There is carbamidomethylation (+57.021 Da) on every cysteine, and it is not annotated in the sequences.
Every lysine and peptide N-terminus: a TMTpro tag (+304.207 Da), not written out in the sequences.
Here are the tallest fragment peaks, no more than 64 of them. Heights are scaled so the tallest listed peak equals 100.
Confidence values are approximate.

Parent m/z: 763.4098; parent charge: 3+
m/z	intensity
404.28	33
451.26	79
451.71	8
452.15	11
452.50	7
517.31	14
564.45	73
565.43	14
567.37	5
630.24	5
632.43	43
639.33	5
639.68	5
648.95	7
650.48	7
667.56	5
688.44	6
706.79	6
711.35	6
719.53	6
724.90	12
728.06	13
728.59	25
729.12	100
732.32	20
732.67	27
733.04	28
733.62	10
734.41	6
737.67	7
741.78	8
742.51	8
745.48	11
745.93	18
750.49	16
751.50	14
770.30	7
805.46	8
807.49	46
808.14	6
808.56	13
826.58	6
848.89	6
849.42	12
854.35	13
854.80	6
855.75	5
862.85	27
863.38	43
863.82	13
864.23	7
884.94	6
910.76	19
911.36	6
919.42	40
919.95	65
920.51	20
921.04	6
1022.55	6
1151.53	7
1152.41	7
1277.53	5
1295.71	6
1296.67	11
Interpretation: VTTSNNTEGSWGWIK, confident, 99%
Chemical formula: C90[13C]14H160N22[15N]4O31; Theoretical neutral mass: 2287.2094 Da; Mass error: -0.8 ppm; Share of listed intensity explained: 39%; Cleavages seen: 7 of 14; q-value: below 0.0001; From protein: L,D-TPase catalytic domain-containing protein (KY5_6694c, A0A291QJF9); Position in protein: 174-188; Organism: Streptomyces formicae; Neutral mass: 2287.208 Da; Order not shown by the fragments: T2-T7, G9-S10, W11-G12
Peak annotations: {"y1": 451.26, "y2": 564.45, "y3": 750.49, "b1": 404.28, "b7": 1022.55, "b8": 1151.53, "b10": 1295.71, "b13++": 863.38, "b14++": 919.95, "b8-H2O++": 567.37, "b10-H2O++": 639.33, "b11-H2O++ or y10-H2O++": 732.32, "y10++ or b11++": 741.78, "y4 or b5": 807.49, "y2 iso1": 565.43}

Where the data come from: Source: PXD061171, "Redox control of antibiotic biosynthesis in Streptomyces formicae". Sampled organism(s): Streptomyces formicae. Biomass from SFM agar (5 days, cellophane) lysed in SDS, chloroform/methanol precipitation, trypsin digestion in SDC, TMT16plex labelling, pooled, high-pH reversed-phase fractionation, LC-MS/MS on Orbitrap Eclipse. Sample details: material: whole-cell biomass; medium: SFM agar; time: 5 days growth. Cleavage enzyme: trypsin. The instrument in this experiment was Orbitrap Eclipse; ions were fragmented by CID. Low-resolution MS/MS; allow 0.5 m/z on fragment masses.